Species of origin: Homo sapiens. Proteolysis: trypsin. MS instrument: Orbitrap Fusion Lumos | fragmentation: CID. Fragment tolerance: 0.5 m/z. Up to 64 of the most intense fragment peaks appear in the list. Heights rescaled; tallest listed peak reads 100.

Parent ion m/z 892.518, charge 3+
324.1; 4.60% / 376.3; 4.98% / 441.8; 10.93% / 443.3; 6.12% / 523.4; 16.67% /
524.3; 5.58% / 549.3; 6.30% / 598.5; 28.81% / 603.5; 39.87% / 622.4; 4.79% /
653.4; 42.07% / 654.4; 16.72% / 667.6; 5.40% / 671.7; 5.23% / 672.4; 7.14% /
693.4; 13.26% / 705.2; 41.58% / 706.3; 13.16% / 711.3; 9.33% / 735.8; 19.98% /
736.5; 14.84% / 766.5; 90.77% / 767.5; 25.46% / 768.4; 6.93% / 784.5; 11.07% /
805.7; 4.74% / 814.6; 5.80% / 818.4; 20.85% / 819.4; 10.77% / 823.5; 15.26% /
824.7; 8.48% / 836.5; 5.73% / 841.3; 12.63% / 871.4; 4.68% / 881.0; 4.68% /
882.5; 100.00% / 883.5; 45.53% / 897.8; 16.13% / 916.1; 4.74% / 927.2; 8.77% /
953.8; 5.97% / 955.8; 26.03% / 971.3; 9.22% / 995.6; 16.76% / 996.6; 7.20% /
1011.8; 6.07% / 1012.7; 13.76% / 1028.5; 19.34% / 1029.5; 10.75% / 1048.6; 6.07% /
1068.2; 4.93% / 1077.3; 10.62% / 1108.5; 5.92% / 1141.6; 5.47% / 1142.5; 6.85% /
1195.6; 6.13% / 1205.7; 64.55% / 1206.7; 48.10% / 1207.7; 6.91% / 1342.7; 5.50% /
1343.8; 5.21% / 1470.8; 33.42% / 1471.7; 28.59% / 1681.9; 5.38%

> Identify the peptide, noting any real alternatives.
1. [+229.1629]-VNPILGPQM[+15.9949]FQPILPYVFK[+229.1629] [high]

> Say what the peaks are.
* 376.3 = y(1)
* 441.8 = y(5)++
* 443.3 = b(2)
* 523.4 = y(2)
* 524.3 = y(2) isotope
* 598.5 = b(9)++
* 603.5 = y(8)++
* 622.4 = y(3)
* 653.4 = b(4)
* 654.4 = b(4) isotope
* 667.6 = y(9)++
* 672.4 = b(10)++
* 735.8 = b(11)++
* 766.5 = b(5)
* 767.5 = b(5) isotope
* 784.5 = b(12)++
* 814.6 = y(11)++
* 823.5 = b(6)
* 824.7 = b(6) isotope
* 841.3 = b(13)++
* 882.5 = y(5)
* 883.5 = y(5) isotope
* 897.8 = b(14)++
* 927.2 = y(13)++
* 955.8 = y(14)++
* 995.6 = y(6)
* 996.6 = y(6) isotope
* 1048.6 = b(8)
* 1068.2 = b(17)-H2O++
* 1077.3 = b(17)++
* 1141.6 = b(18)-H2O++
* 1195.6 = b(9)
* 1205.7 = y(8)
* 1206.7 = y(8) isotope
* 1342.7 = b(10)
* 1343.8 = b(10) isotope
* 1470.8 = b(11)
* 1471.7 = b(11) isotope

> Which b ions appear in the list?
b2, b4, b5, b6, b8, b9, b10, b11, b12, b13, b14 and b17.